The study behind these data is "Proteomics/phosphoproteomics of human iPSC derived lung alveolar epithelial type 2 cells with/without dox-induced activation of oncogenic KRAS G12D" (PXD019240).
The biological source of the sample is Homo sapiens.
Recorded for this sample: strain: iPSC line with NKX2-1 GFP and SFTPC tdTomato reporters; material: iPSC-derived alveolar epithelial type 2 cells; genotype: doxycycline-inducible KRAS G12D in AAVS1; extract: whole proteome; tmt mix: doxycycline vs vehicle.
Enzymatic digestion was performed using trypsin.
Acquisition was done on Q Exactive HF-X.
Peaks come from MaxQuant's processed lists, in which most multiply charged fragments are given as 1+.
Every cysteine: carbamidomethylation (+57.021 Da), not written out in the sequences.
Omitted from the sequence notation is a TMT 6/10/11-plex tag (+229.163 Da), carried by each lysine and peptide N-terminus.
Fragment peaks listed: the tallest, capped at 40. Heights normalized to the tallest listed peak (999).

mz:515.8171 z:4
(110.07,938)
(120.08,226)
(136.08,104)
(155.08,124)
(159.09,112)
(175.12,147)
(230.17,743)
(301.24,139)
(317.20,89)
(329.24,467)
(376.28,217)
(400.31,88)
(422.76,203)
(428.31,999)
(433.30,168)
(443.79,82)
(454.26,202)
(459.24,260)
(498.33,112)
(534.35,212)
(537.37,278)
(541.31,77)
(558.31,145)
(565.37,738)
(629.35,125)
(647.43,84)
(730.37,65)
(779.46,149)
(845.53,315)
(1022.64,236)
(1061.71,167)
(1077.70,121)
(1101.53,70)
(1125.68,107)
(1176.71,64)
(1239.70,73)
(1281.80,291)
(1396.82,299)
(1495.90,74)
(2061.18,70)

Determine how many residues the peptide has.
A total of 13 residues.

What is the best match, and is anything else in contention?
VVHVN[Deamidated]GYGKITGK - confident, 99%

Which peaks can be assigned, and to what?
110.07 immonium H
136.08 immonium Y
230.17 intact tag
301.24 a1
329.24 b1
376.28 y1
400.31 a2
428.31 b2
433.30 y2
534.35 y3
537.37 a3
565.37 b3
647.43 y4
779.46 b5
1061.71 y6
1281.80 y8
1396.82 y9
1495.90 y10

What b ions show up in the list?
b1, b2, b3 and b5.

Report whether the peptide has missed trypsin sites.
1 missed, following K9.